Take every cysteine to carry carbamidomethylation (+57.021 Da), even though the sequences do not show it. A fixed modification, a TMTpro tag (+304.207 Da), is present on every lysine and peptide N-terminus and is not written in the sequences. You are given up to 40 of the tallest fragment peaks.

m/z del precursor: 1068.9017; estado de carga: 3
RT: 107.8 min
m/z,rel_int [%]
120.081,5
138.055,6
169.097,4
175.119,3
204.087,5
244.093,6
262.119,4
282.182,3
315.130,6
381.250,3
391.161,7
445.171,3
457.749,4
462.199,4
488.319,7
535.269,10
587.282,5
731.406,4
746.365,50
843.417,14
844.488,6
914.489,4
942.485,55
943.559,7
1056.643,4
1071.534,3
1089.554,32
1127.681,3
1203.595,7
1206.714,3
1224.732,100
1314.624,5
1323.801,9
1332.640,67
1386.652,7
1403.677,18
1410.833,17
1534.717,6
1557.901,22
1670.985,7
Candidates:
1) DDPNPVFNEAMIFSVPAIVLQDLSLR, probability 99%
PTMs: only the fixed ones
Monoisotopic mass: 3203.6861 Da
Share of listed intensity explained: 97%
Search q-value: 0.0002
Protein: Synaptotagmin-12 (Syt12, P97610)
Species: Rattus norvegicus
Measured neutral mass: 3203.683 Da
Peak labels:
175.12  y1
488.32  y4
731.41  y6
844.49  y7
943.56  y8
1056.64  y9
1127.68  y10
1224.73  y11
1323.80  y12
1410.83  y13
1557.90  y14
1670.99  y15
535.27  b2
746.37  b4
843.42  b5
942.49  b6
1089.55  b7
1203.60  b8
1332.64  b9
1403.68  b10
1534.72  b11
1206.71  y11-H2O
1071.53  b7-H2O
1314.62  b9-H2O
1386.65  b10-NH3
914.49  a6
169.10  int. PA
244.09  int. NE
262.12  int. FN
282.18  int. PAI
315.13  int. NEA
381.25  int. VPAI
391.16  int. FNE
462.20  int. FNEA
587.28  int. PVFNE
120.08  immonium F

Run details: The origin of the sample is Rattus norvegicus. Recorded for this sample: material: hippocampus; time: aged (70 weeks old at start); tmt mix: ethanol gavage and water gavage rats; fraction: 9. Digestion of the proteins employed trypsin. Measured on Q Exactive HF.